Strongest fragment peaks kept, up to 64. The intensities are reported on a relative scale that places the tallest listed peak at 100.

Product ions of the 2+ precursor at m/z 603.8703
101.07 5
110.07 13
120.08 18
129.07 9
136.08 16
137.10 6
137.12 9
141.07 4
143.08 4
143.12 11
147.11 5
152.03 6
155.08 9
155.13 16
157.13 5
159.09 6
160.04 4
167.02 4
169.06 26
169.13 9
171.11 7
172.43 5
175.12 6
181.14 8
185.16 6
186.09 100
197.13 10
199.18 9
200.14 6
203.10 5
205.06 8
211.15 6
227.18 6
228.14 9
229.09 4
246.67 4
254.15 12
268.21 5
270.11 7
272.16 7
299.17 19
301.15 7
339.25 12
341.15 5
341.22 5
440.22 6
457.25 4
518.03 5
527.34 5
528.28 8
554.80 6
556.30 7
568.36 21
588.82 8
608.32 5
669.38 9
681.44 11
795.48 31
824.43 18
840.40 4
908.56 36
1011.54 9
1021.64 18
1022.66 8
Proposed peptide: GQILNLTQALK(+8)
Conf.: confident, 99%
Alternatives: none
Modified residues: a heavy SILAC label on K11
Mass error: +3.1 ppm
Bonds covered: 8 of 10
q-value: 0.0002
Protein's organism: Homo sapiens
Matched peaks: [(101.07, "immonium Q"), (137.12, "y1-H2O"), (155.13, "y1"), (169.06, "b2-NH3"), (186.09, "b2"), (199.18, "int IL-CO"), (200.14, "int LN-CO"), (227.18, "int IL"), (228.14, "int LN"), (268.21, "y2"), (299.17, "b3"), (301.15, "int TQA"), (339.25, "y3"), (341.22, "y6²⁺"), (568.36, "y5"), (681.44, "y6"), (795.48, "y7"), (908.56, "y8"), (1021.64, "y9")]

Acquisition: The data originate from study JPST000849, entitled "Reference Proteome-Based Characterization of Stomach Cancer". Sample source (organism): Homo sapiens. Experimental condition: strain: SNU-1; material: cells; health: stomach cancer; fraction: fraction 7. The sample was digested using trypsin. Fragmentation by HCD; spectra measured on Q Exactive.